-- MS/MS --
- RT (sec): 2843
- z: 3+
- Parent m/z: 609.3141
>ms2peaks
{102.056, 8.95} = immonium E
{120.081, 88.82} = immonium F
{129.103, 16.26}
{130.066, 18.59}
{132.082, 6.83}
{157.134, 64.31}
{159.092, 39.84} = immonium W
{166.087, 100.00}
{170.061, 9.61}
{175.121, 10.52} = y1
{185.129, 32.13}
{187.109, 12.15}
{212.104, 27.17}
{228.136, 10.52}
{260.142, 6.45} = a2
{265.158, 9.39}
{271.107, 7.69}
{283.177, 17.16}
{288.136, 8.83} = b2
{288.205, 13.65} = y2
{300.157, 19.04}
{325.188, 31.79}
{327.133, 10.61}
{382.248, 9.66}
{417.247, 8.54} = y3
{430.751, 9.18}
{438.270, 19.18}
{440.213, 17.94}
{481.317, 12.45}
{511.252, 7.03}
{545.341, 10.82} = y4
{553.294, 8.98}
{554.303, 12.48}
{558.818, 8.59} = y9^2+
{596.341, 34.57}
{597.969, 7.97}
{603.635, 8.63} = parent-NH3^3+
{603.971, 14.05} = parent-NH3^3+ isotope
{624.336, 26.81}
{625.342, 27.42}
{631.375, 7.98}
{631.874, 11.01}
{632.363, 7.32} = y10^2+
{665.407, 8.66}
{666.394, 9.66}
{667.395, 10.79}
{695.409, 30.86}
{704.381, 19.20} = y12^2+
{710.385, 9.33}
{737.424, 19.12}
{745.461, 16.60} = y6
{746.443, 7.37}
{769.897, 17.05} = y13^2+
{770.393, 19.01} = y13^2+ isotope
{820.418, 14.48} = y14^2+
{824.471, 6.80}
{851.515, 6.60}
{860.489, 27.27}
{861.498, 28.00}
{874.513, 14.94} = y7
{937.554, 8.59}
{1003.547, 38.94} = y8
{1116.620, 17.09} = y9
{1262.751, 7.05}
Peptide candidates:
1. WTMGSFIEESIKEIR (99%)
Calculated mass: 1824.9080 Da | Precursor error: +6.8 ppm | Intensity explained: 33% | Backbone bonds with an ion: 12 of 14 | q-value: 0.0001 | From protein: GMP synthase [glutamine-hydrolyzing] (guaA, A0A1M6IVY8) | Protein positions: 200-214 | Precursor neutral mass: 1824.920 Da | Order taken from the database: G4-S5, S10-I11

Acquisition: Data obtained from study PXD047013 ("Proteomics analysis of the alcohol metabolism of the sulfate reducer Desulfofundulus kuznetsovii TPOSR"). Source organism: Desulfofundulus sp. TPOSR. Sample conditions: strain: TPOSR (DSM 110707); genome: GCF_011393055.1; material: cells; treatment: lactate (20 mM) as electron donor; time: mid-exponential phase. Proteins were cut into peptides with trypsin. Peptides were fragmented with HCD and the spectra were recorded on Orbitrap Exploris 480.